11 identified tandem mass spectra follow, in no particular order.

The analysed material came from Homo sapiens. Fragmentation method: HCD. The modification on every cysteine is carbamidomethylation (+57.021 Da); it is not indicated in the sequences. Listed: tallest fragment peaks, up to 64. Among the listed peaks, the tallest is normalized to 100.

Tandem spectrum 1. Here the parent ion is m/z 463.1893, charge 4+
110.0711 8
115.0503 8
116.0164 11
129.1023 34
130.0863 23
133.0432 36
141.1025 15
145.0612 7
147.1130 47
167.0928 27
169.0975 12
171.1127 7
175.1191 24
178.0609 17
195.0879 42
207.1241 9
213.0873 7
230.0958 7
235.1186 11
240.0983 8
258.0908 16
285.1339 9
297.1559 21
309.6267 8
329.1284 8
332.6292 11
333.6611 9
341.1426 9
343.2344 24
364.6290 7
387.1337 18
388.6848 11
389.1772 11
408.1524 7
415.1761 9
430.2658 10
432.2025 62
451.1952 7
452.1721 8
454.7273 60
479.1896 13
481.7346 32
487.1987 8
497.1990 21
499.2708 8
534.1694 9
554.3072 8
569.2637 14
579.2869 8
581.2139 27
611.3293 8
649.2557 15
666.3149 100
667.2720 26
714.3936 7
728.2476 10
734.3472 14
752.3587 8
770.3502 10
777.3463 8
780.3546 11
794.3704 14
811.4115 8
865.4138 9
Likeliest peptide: GHPCEM[Oxidation]CPAQPHPCR (99%)
PTMs: oxidation on M6 | Share of listed intensity explained: 48% | Organism: Homo sapiens | Measured neutral mass: 1848.728 Da
Fragment assignments: y5 at 666.3149, y3 at 432.2025, b2 at 195.0879, Imm-C(cam) at 133.0432, y8²⁺ at 481.7346, a2 at 167.0928, b5 at 581.2139, y1 at 175.1191, int PAQ at 297.1559, int PCE at 387.1337, y6 at 794.3704, y4 at 569.2637, y6-NH3²⁺ at 389.1772, b6 at 728.2476, y4²⁺ at 285.1339, int PCEM[Oxidation] at 534.1694, y3-NH3 at 415.1761, y7 at 865.4138, y5²⁺ at 333.6611, Imm-H at 110.0711, y6-NH3 at 777.3463, b4 at 452.1721, int CPA at 329.1284, b6²⁺ at 364.6290

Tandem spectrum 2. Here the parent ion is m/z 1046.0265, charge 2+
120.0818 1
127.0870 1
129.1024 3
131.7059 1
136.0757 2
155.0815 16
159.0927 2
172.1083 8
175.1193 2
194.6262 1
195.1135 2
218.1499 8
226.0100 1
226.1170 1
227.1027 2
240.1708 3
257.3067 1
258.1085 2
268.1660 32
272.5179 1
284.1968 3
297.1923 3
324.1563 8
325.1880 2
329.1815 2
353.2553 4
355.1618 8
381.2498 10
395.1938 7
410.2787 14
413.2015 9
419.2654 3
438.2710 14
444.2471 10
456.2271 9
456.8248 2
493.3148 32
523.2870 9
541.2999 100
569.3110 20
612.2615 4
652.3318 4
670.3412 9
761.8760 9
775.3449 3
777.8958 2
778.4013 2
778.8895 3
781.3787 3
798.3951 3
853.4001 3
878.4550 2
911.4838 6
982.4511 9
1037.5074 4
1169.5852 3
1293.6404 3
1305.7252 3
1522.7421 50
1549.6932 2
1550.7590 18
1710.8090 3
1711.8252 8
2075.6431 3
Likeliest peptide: PGLLGMPEQQELQEPPEAK (99%)
PTMs: none | Share of listed intensity explained: 76% | Organism: Homo sapiens | Measured neutral mass: 2090.038 Da
Fragment assignments: y5 at 541.2999, y13 at 1522.7421, b3 at 268.1660, b6 at 569.3110, b14 at 1550.7590, b2 at 155.0815, b5 at 438.2710, a5 at 410.2787, y4 at 444.2471, b4 at 381.2498, y6 at 670.3412, y5-H2O at 523.2870, y13²⁺ at 761.8760, y2 at 218.1499, int PEQ at 355.1618, int EPP at 324.1563, int PPEA at 395.1938, y8 at 911.4838, int PEQQE at 612.2615, a4 at 353.2553, y6-H2O at 652.3318, precursor-NH3²⁺ at 1037.5074, y1-H2O at 129.1024, b12 at 1293.6404, y15 at 1710.8090, y7 at 798.3951, int GLL at 284.1968, y7-NH3 at 781.3787, a3 at 240.1708, int PE at 227.1027, int PP at 195.1135, y3-H2O at 329.1815, int EQ at 258.1085, a2 at 127.0870

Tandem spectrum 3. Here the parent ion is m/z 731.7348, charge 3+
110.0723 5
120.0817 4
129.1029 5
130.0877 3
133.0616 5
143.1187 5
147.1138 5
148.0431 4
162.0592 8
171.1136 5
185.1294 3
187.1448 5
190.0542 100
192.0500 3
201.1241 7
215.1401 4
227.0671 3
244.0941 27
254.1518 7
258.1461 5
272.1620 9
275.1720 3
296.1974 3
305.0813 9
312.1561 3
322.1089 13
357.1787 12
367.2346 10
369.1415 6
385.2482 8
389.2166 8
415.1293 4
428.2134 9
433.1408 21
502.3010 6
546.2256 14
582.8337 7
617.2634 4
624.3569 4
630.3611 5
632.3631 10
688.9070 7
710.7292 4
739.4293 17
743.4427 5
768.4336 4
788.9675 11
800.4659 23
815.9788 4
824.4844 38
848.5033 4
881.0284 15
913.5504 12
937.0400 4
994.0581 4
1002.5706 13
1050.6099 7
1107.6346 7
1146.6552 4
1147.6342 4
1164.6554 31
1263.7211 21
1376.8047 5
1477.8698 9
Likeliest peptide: [Acetyl]-M[Oxidation]DQIAVTIVGGHLGLQLNQK (99%)
PTMs: acetylation on the N-terminus and oxidation on M1 | Share of listed intensity explained: 88% | Organism: Homo sapiens | Measured neutral mass: 2192.183 Da
Fragment assignments: b1 at 190.0542, y16²⁺ at 824.4844, y11 at 1164.6554, int DQ at 244.0941, y7 at 800.4659, b3 at 433.1408, y12 at 1263.7211, y14²⁺ at 739.4293, y17²⁺ at 881.0284, b4 at 546.2256, y19²⁺ at 1002.5706, int DQI at 357.1787, y8 at 913.5504, y15²⁺ at 788.9675, y12²⁺ at 632.3631, int DQIA at 428.2134, b2 at 305.0813, y14 at 1477.8698, int AVT at 272.1620, int IAVT at 385.2482, a1 at 162.0592, y3 at 389.2166, int AVT-H2O at 254.1518, y13²⁺ at 688.9070, int VT at 201.1241, y9 at 1050.6099, y11²⁺ at 582.8337, y10 at 1107.6346, y4 at 502.3010, b3-CH4SO at 369.1415, y1-H2O at 129.1029, y5 at 630.3611, y1 at 147.1138, y13 at 1376.8047, int AV-CO at 143.1187, int TI-CO at 187.1448, y6 at 743.4427, int AV at 171.1136, y2-NH3 at 258.1461, Imm-H at 110.0723, b5 at 617.2634, y19-NH3²⁺ at 994.0581, int TI at 215.1401, y11-NH3 at 1147.6342, b3-H2O at 415.1293, y16-NH3²⁺ at 815.9788, int IA at 185.1294, y2 at 275.1720, y1-NH3 at 130.0877

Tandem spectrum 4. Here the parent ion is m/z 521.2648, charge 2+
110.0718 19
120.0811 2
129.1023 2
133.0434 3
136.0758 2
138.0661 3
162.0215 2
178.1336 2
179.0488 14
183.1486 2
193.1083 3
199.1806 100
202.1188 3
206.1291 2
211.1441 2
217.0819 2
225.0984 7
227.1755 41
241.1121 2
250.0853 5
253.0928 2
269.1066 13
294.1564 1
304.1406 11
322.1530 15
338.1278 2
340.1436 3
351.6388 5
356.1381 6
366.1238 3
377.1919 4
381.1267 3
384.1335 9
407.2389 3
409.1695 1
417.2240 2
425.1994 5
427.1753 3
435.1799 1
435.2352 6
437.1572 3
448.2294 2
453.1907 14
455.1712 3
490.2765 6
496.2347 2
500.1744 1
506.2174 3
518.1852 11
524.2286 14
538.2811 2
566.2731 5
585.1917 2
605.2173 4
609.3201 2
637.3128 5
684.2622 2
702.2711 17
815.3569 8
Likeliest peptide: LILPSHMAC (99%)
PTMs: only the fixed ones | Share of listed intensity explained: 79% | Measured neutral mass: 1040.515 Da
Fragment assignments: a2 at 199.1806, b2 at 227.1755, Imm-H at 110.0718, y6 at 702.2711, int PSH at 322.1530, y1 at 179.0488, int PSHMA at 524.2286, int PSHM at 453.1907, int HM at 269.1066, y4 at 518.1852, int PSH-H2O at 304.1406, y7 at 815.3569, int SH at 225.0984, int SHM at 356.1381, int LPSH at 435.2352, y2 at 250.0853, y6²⁺ at 351.6388, y5 at 605.2173, int HMA at 340.1436, Imm-C(cam) at 133.0434, y3 at 381.1267, int SHMA at 427.1753, int HM-CO at 241.1121, int LP-CO at 183.1486, int LP at 211.1441, y6-H2O at 684.2622, int SHM-H2O at 338.1278, y4-H2O at 500.1744

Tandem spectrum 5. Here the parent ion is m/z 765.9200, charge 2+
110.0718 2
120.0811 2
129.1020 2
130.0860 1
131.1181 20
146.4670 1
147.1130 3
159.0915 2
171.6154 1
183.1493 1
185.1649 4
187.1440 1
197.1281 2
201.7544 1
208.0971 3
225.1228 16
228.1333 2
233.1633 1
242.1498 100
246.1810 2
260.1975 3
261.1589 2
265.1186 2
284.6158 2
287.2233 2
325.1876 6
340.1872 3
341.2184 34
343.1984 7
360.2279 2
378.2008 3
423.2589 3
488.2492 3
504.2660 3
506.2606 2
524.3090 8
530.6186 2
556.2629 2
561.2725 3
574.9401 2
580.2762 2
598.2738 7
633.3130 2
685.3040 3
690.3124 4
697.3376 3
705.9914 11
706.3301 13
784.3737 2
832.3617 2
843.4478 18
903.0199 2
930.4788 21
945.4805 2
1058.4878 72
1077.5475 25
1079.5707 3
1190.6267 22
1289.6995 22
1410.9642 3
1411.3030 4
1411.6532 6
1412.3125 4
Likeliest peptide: LQVIFSPLEEEVK (99%)
PTMs: none | Share of listed intensity explained: 57% | Measured neutral mass: 1529.825 Da
Fragment assignments: b2 at 242.1498, b3 at 341.2184, y9 at 1077.5475, y11 at 1289.6995, y10 at 1190.6267, y8 at 930.4788, y7 at 843.4478, b2-NH3 at 225.1228, int PLEEE at 598.2738, y1 at 147.1130, int PLEEEV at 697.3376, y4 at 504.2660, int PLE at 340.1872, int VIF at 360.2279, Imm-F at 120.0811, int IF at 261.1589, y5 at 633.3130, y1-H2O at 129.1020, y2 at 246.1810, int QV at 228.1333, int IF-CO at 233.1633, y1-NH3 at 130.0860

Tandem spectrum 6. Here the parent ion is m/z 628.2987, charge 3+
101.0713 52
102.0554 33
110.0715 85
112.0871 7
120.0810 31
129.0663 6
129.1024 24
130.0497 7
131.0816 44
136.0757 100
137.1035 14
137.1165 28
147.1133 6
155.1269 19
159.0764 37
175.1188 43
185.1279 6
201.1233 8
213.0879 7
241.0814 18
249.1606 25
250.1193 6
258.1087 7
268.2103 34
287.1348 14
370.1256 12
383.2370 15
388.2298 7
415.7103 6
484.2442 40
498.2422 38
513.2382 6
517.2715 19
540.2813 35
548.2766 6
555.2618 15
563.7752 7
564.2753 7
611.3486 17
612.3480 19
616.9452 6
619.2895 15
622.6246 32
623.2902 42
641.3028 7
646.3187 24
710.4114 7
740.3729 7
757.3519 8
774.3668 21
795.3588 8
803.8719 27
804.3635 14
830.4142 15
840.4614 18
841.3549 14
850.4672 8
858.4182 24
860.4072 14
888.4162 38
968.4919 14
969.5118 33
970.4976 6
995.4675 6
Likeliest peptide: YLDRYFHNQEENVR (99%)
PTMs: none | Share of listed intensity explained: 54% | Measured neutral mass: 1881.874 Da
Fragment assignments: Imm-Y at 136.0757, Imm-H at 110.0715, Imm-Q at 101.0713, y1 at 175.1188, b7²⁺ at 498.2422, y7 at 888.4162, Imm-E at 102.0554, precursor-NH3³⁺ at 622.6246, Imm-F at 120.0810, y12²⁺ at 803.8719, a2 at 249.1606, b6 at 858.4182, y5 at 646.3187, y6 at 774.3668, y4 at 517.2715, b8²⁺ at 555.2618, a6 at 830.4142, b9²⁺ at 619.2895, y13²⁺ at 860.4072, y6-NH3 at 757.3519, y12-NH3²⁺ at 795.3588, Imm-R-NH3 at 112.0871, int QE at 258.1087, y3 at 388.2298, b7 at 995.4675, y8²⁺ at 513.2382, b4 at 548.2766

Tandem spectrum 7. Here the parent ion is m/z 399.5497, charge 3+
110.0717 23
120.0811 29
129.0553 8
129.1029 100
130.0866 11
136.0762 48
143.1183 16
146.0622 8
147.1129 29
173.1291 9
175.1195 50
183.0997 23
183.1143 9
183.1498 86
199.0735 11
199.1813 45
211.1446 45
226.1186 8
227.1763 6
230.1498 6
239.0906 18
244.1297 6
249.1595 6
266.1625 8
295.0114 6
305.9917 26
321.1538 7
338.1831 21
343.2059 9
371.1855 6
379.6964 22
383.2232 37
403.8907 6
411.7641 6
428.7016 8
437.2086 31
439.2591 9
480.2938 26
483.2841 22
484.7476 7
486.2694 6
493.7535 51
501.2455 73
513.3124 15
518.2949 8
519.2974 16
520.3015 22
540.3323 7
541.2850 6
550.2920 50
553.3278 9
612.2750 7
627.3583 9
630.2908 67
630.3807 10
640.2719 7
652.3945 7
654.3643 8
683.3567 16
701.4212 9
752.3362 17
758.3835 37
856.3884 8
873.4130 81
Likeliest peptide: PLIDKEYYR (99%)
PTMs: none | Share of listed intensity explained: 55% | Organism: Homo sapiens | Measured neutral mass: 1195.627 Da
Fragment assignments: a2 at 183.1498, y6 at 873.4130, y3 at 501.2455, y4 at 630.2908, y7²⁺ at 493.7535, y8²⁺ at 550.2920, y1 at 175.1195, Imm-Y at 136.0762, int LI-CO at 199.1813, b2 at 211.1446, y5 at 758.3835, y6²⁺ at 437.2086, y5²⁺ at 379.6964, y2 at 338.1831, b4 at 439.2591, y6-NH3²⁺ at 428.7016, y6-NH3 at 856.3884, y4-H2O at 612.2750, y7-H2O²⁺ at 484.7476, y2-NH3 at 321.1538, y8-H2O²⁺ at 541.2850, int DK at 244.1297, y5-NH3²⁺ at 371.1855, int LI at 227.1763

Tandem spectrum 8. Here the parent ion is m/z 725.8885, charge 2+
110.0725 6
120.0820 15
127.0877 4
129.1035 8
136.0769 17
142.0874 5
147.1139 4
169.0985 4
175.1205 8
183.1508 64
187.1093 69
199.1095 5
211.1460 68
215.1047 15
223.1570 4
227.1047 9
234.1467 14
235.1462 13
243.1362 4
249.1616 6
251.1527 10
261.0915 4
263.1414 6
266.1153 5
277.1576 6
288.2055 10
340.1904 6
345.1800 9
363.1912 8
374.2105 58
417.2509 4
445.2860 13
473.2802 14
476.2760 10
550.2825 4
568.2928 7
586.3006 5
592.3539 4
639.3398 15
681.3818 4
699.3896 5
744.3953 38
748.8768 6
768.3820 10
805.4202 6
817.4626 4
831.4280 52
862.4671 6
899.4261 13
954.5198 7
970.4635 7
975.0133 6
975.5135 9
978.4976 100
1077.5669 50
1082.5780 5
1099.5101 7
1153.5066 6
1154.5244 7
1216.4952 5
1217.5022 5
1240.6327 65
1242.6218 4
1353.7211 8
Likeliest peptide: PLYVFSPTEELR (99%)
PTMs: none | Share of listed intensity explained: 64% | Organism: Homo sapiens | Measured neutral mass: 1449.762 Da
Fragment assignments: y8 at 978.4976, b2 at 211.1460, y10 at 1240.6327, a2 at 183.1508, b3 at 374.2105, y7 at 831.4280, y9 at 1077.5669, y6 at 744.3953, Imm-Y at 136.0769, Imm-F at 120.0820, b4 at 473.2802, int YV-CO at 235.1462, a4 at 445.2860, y2 at 288.2055, y11 at 1353.7211, y1 at 175.1205, int LY at 277.1576, int LY-CO at 249.1616, int YV at 263.1414, int PT at 199.1095, int EL at 243.1362, y3 at 417.2509

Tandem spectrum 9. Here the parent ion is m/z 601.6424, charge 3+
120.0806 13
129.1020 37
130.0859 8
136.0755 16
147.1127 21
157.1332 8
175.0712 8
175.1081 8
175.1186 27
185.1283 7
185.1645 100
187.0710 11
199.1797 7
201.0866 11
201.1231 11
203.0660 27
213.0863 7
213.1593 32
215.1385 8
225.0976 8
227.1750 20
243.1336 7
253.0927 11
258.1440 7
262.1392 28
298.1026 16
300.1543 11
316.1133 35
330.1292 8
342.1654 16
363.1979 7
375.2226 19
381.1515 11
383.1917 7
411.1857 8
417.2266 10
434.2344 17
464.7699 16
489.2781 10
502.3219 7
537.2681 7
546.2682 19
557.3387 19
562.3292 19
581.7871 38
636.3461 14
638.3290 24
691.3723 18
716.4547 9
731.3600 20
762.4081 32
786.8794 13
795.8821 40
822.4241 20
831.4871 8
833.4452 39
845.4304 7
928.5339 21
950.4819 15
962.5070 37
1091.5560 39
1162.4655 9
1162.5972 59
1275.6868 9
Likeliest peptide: LVEGEIAEEAAEKATSR (99%)
PTMs: none | Share of listed intensity explained: 50% | Organism: Homo sapiens | Measured neutral mass: 1801.905 Da
Fragment assignments: a2 at 185.1645, y15²⁺ at 795.8821, y8 at 833.4452, y11²⁺ at 581.7871, int EGE at 316.1133, y7 at 762.4081, b2 at 213.1593, y1 at 175.1186, y12²⁺ at 638.3290, y14²⁺ at 731.3600, y5 at 562.3292, y10²⁺ at 546.2682, y6 at 691.3723, y4 at 434.2344, int EGE-H2O at 298.1026, y15-H2O²⁺ at 786.8794, int AE at 201.0866, int EG at 187.0710, int GEI at 300.1543, y8²⁺ at 417.2266, int AEE at 330.1292, int EI-CO at 215.1385, int IA-CO at 157.1332, int IA at 185.1283, y3 at 363.1979, y10-H2O²⁺ at 537.2681, int EK at 258.1440, int EI at 243.1336

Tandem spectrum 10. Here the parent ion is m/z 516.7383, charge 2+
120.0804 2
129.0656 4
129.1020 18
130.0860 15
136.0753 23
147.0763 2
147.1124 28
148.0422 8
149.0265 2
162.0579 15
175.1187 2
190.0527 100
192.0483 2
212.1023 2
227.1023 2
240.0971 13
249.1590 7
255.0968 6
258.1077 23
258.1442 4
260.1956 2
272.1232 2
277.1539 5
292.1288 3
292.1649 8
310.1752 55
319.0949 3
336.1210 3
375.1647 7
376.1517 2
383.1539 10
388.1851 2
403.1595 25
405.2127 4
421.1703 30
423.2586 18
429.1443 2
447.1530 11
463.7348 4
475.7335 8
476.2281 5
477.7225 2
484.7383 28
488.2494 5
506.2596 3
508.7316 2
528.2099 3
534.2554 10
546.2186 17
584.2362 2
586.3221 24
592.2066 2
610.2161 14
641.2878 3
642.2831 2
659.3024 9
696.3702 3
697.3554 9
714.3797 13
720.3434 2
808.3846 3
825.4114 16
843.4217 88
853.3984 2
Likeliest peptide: [Acetyl]-M[Oxidation]EQYIYK (99%)
PTMs: acetylation on the N-terminus and oxidation on M1 | Share of listed intensity explained: 87% | Organism: Homo sapiens | Measured neutral mass: 1031.462 Da
Fragment assignments: b1 at 190.0527, y6 at 843.4217, y2 at 310.1752, int EQY at 421.1703, precursor-CH4SO²⁺ at 484.7383, y1 at 147.1124, int EQY-H2O at 403.1595, y4 at 586.3221, int EQ at 258.1077, Imm-Y at 136.0753, y1-H2O at 129.1020, y3 at 423.2586, b4-CH4SO at 546.2186, y6-H2O at 825.4114, y1-NH3 at 130.0860, a1 at 162.0579, b4 at 610.2161, y5 at 714.3797, int EQ-H2O at 240.0971, b3 at 447.1530, int EQYI at 534.2554, b3-CH4SO at 383.1539, y5-NH3 at 697.3554, b5-CH4SO at 659.3024, y2-H2O at 292.1649, int YI-CO at 249.1590, b2-CH4SO at 255.0968, int YI at 277.1539, int QYI at 405.2127, int QY at 292.1288, b2 at 319.0949, b4-H2O at 592.2066, b3-H2O at 429.1443

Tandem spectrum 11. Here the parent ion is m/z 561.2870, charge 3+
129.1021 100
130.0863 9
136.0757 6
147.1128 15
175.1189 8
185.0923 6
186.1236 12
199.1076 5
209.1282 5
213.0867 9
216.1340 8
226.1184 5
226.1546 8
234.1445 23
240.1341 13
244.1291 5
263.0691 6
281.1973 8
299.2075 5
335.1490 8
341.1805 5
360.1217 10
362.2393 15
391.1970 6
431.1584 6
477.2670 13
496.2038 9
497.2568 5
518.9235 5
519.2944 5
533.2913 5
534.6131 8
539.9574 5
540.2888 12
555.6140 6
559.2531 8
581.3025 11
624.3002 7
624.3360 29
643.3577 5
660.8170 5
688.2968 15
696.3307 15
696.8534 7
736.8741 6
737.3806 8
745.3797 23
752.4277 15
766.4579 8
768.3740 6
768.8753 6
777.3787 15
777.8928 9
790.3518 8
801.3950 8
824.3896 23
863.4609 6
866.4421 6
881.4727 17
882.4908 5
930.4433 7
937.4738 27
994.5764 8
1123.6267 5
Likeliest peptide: KPDM[Oxidation]AEIEKFDKSK (99%)
PTMs: oxidation on M4 | Share of listed intensity explained: 57% | Organism: Homo sapiens | Measured neutral mass: 1680.839 Da
Fragment assignments: y1-H2O at 129.1021, y5 at 624.3360, y2 at 234.1445, y13-CH4SO²⁺ at 745.3797, y7 at 881.4727, y3 at 362.2393, y6 at 752.4277, b6 at 688.2968, y13²⁺ at 777.3787, y1 at 147.1128, y4 at 477.2670, int PDM[Oxidation] at 360.1217, y1-NH3 at 130.0863, b2 at 226.1546, b7-CH4SO at 737.3806, b5 at 559.2531, y2-H2O at 216.1340, b6-CH4SO at 624.3002, b13²⁺ M+1 at 768.8753, precursor-NH3³⁺ at 555.6140, y7-H2O at 863.4609, b13²⁺ at 768.3740, int KFD at 391.1970, int PDM[Oxidation]A at 431.1584, b3 at 341.1805, int KFDK at 519.2944, precursor-CH4SO³⁺ at 539.9574, b11²⁺ at 660.8170, b2-NH3 at 209.1282
Apparently also in the isolation window: GKLQDSVGYR (2+), giving y1 at 175.1189, b2 at 186.1236, b3 at 299.2075, y5 at 581.3025, y6 at 696.3307, y7 at 824.3896, y8 at 937.4738